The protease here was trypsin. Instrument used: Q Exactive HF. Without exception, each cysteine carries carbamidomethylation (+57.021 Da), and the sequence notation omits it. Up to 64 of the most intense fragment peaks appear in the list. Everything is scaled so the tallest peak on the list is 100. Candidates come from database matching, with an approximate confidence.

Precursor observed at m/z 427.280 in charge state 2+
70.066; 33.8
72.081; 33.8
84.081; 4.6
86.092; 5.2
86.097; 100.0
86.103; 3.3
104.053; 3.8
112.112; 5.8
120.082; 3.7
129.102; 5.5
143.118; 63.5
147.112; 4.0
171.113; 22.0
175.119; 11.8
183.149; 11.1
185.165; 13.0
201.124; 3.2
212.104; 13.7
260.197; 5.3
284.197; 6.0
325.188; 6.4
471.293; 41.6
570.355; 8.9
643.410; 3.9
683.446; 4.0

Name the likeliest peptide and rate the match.
GLLVPNIK - confident

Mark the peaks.
imm P at 70.066; imm V at 72.081; imm K-NH3 at 84.081; imm L/I at 86.097; y1-H2O at 129.102; a2 at 143.118; y1 at 147.112; b2 at 171.113; PN internal at 212.104; y2 at 260.197; b3 at 284.197; PNI internal at 325.188; y4 at 471.293; y6 at 683.446

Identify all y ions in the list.
y1, y2, y4 and y6.

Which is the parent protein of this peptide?
Dihydrolipoamide acetyltransferase component of pyruvate dehydrogenase complex (NS220_01815, A0A147F0Z0, Microbacterium testaceum), residues 319 to 326 (other genes whose proteins hold it: 7).

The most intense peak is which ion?
Assignment for m/z 86.097: imm L/I, i.e. the immonium ion of leucine or isoleucine.